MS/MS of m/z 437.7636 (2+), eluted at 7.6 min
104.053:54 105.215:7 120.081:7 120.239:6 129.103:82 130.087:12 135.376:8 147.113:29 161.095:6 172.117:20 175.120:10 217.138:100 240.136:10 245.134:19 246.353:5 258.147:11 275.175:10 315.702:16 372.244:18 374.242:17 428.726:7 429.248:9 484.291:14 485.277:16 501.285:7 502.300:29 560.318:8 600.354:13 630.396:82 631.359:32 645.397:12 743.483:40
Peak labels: 147.11 is y1 +K | 275.18 is y2 +Q | 374.24 is y3 +V | 502.30 is y4 +Q | 630.40 is y5 +K | 315.70 is y5^2 | 743.48 is y6 +L | 372.24 is y6^2 | 245.13 is b2 +ML | 501.29 is b4 +KQ | 600.35 is b5 +V | 129.10 is y1-18 | 130.09 is y1-17 | 258.15 is y2-17 | 484.29 is y4-18 | 485.28 is y4-17 | 217.14 is a2 | 429.25 is precursor-17^2 | 104.05 is imm(M)
Proposed sequence: MLKQVQK - high, 99%
Formula: C38H71N11O10S | Monoisotopic mass: 873.5106 Da | Mass error: +2.3 ppm | Share of listed intensity explained: 81% | Backbone bonds with an ion: 6 of 6 | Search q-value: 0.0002 | Source protein: Nucleoid-associated protein SAMN02745219_02096 (SAMN02745219_02096, A0A1M6HTV7) | Residues: 9-15 | Precursor neutral mass: 873.513 Da

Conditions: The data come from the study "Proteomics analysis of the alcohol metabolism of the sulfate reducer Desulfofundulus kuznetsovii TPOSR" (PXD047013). The sample analysed here came from Desulfofundulus sp. TPOSR. Experimental condition: strain: TPOSR (DSM 110707); genome: GCF_011393055.1; material: cells; treatment: lactate (20 mM) as electron donor; time: mid-exponential phase. Protease used: trypsin. Recorded with HCD fragmentation (instrument: Orbitrap Exploris 480).